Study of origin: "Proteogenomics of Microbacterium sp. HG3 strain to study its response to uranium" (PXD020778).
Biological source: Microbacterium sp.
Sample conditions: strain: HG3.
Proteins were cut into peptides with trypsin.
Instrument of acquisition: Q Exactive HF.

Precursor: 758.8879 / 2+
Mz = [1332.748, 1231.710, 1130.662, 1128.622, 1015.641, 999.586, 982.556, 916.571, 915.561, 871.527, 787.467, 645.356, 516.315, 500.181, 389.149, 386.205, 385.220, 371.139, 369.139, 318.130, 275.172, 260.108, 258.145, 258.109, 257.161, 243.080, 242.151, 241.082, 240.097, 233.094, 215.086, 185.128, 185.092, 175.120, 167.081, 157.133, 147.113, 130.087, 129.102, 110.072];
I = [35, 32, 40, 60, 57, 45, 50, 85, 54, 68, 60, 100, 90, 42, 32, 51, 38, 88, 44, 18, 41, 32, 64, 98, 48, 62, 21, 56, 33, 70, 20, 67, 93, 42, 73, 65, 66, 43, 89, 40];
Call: EMQEQLLELQQK - probable
Molecular formula: C64H109N17O23S
Calculated mass: 1515.7603 Da
Share of listed intensity explained: 60%
Bonds covered: 7 of 11
Measured neutral mass: 1515.761 Da
Labelled peaks:
129.102	y1-H2O
130.087	y1-NH3
147.113	y1
233.094	a2
240.097	internal-QE-H2O
242.151	internal-QL
243.080	b2-H2O
257.161	y2-H2O
258.109	internal-QE
258.145	y2-NH3
260.108	internal-MQ
275.172	y2
371.139	b3-H2O
385.220	y3-H2O
386.205	y3-NH3
389.149	b3
500.181	b4-H2O
516.315	y4
645.356	y5
871.527	y7
982.556	y8-NH3
999.586	y8
1128.622	y9